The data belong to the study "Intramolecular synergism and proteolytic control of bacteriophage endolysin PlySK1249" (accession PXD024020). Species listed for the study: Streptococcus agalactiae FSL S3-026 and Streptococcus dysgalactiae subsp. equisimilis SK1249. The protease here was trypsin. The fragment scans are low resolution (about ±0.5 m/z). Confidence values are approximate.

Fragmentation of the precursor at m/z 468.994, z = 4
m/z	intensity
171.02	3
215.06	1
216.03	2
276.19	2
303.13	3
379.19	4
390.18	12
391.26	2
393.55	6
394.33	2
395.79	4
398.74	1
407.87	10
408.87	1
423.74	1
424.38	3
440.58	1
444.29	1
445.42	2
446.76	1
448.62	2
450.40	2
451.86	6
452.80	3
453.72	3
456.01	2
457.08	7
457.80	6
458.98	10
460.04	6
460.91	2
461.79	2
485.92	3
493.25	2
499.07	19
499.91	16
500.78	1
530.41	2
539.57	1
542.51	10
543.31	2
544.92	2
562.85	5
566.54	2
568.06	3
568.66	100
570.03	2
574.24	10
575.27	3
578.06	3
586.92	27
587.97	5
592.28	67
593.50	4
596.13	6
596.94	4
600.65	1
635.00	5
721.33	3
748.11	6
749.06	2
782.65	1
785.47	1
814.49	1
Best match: VAAHPENAGLQPHVAAYK (prob. 90%)
Mods: none; Molecular formula: C84H129N25O24; Calculated monoisotopic mass: 1871.9642 Da; Matched intensity: 51%; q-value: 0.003; Neutral mass: 1871.947 Da; Cleavage: one end was not made by the enzyme; Residues the ladder does not order: A3-H4, P5-E6, L10-K18
Matched peaks:
171.02	3	b2+
215.06	1	n/a
216.03	2	n/a
276.19	2	n/a
303.13	3	n/a
379.19	4	b4+
390.18	12	n/a
391.26	2	n/a
393.55	6	n/a
394.33	2	n/a
395.79	4	n/a
398.74	1	n/a
407.87	10	n/a
408.87	1	n/a
423.74	1	n/a
424.38	3	b9++
440.58	1	n/a
444.29	1	n/a
445.42	2	n/a
446.76	1	n/a
448.62	2	n/a
450.40	2	n/a
451.86	6	n/a
452.80	3	n/a
453.72	3	n/a
456.01	2	n/a
457.08	7	n/a
457.80	6	n/a
458.98	10	n/a
460.04	6	n/a
460.91	2	n/a
461.79	2	n/a
485.92	3	n/a
493.25	2	n/a
499.07	19	y14+++
499.91	16	n/a
500.78	1	n/a
530.41	2	n/a
539.57	1	n/a
542.51	10	y10++
543.31	2	n/a
544.92	2	n/a
562.85	5	n/a
566.54	2	n/a
568.06	3	n/a
568.66	100	y16+++
570.03	2	n/a
574.24	10	n/a
575.27	3	n/a
578.06	3	y11++
586.92	27	n/a
587.97	5	n/a
592.28	67	y17+++
593.50	4	n/a
596.13	6	n/a
596.94	4	n/a
600.65	1	n/a
635.00	5	y12++
721.33	3	n/a
748.11	6	y14++
749.06	2	n/a
782.65	1	n/a
785.47	1	n/a
814.49	1	n/a